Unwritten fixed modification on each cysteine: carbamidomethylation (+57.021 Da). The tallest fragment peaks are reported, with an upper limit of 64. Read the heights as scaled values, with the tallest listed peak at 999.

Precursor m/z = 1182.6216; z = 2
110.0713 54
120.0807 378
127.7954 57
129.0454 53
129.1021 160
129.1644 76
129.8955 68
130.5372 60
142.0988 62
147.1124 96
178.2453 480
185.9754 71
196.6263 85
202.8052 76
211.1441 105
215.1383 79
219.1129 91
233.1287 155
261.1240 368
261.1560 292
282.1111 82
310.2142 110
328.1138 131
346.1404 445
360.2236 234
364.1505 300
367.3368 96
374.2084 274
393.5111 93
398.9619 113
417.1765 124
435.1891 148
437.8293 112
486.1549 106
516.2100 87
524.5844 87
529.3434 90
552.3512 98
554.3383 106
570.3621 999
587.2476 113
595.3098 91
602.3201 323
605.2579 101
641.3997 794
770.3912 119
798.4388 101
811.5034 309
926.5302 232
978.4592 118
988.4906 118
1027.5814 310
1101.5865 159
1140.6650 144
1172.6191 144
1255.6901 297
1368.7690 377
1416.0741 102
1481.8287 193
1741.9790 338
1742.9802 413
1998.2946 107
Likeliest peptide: ESFASTPYILDLTN(+0.98)GIAPLVNK
How sure: firm, 99%
Chemical formula: C108H170N24O35 | Calculated mass: 2363.2260 Da | Order not fixed by the main ion series: E1-F3, S5-T6, P7-I9, G15-I16, P18-L19
Fragment matches: immonium F at 120.0807 | y1-H2O at 129.1021 | y1 at 147.1124 | internal-PL at 211.1441 | internal-LT at 215.1383 | internal-FA at 219.1129 | internal-PY-CO at 233.1287 | internal-PY at 261.1240 | y2 at 261.1560 | internal-PLV at 310.2142 | b3-H2O at 346.1404 | y3 at 360.2236 | b3 at 364.1505 | internal-PYI at 374.2084 | b4-H2O at 417.1765 | b4 at 435.1891 | y5 at 570.3621 | internal-PYILD at 602.3201 | b6-H2O at 605.2579 | y6 at 641.3997 | y8 at 811.5034 | y9 at 926.5302 | b9-H2O at 978.4592 | y10 at 1027.5814 | y11 at 1140.6650 | y12 at 1255.6901 | y13 at 1368.7690 | y16 at 1741.9790 | y16 M+1 at 1742.9802

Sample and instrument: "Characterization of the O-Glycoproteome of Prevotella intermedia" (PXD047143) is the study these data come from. The sample analysed here came from Prevotella intermedia ATCC 25611 = DSM 20706. Sample details: strain: ATCC 25611. Protease for the digest: trypsin. The mass spectrometer was Orbitrap Fusion Lumos.